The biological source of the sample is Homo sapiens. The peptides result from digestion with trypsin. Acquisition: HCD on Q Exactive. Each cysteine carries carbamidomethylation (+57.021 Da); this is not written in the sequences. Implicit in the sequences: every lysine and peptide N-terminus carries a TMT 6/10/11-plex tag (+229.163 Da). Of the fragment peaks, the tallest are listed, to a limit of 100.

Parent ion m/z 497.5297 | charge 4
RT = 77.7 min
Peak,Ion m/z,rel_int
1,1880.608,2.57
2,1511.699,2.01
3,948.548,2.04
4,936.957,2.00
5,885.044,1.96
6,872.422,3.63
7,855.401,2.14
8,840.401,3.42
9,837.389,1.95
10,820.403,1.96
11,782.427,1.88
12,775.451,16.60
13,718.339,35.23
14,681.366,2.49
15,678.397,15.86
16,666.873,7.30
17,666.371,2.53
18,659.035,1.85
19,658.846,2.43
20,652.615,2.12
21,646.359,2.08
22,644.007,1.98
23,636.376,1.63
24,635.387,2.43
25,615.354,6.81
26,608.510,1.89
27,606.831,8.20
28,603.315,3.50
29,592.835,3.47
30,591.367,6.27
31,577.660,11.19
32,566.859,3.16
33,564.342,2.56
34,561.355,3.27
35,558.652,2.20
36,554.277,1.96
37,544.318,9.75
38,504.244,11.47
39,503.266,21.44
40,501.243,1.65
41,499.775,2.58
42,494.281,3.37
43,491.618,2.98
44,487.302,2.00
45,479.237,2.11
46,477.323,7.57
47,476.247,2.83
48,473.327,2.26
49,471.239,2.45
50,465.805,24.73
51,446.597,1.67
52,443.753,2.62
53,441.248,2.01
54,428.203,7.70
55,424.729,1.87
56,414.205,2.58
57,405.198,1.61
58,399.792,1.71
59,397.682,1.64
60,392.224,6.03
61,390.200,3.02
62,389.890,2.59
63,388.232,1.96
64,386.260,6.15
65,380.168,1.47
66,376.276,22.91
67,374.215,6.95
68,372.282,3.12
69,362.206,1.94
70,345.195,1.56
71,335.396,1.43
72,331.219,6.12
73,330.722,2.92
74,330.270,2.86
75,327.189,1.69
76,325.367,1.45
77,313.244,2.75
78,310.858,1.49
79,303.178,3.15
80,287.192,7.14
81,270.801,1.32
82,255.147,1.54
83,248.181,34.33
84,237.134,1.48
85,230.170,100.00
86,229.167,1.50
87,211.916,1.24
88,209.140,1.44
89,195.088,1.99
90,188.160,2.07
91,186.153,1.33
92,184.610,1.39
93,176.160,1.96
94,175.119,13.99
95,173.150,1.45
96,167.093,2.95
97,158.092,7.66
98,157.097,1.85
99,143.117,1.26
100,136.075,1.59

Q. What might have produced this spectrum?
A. CNVDHKPSNTK (0.99)

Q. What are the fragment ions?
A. y(1) +K at 376.276, y(2) +T at 477.323, y(3) +N at 591.367, y(4) +S at 678.397, y(5) +P at 775.451, y(5)^2 at 388.232, y(6)^2 +K at 566.859, y(7)^2 +H at 635.387, b(1) +C at 390.200, b(2) +N at 504.244, b(3) +V at 603.315, b(4) +D at 718.339, b(5) +H at 855.401, b(5)^2 at 428.203, b(6)^2 +K at 606.831, b(5)-18 at 837.389, b(7)-18^2 at 646.359, a(1) at 362.206, a(2) at 476.247, cleaved tag at 230.170

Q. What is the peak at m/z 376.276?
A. The ion y(1) gives the peak at m/z 376.276; it corresponds to the last residue (K), charge 1+.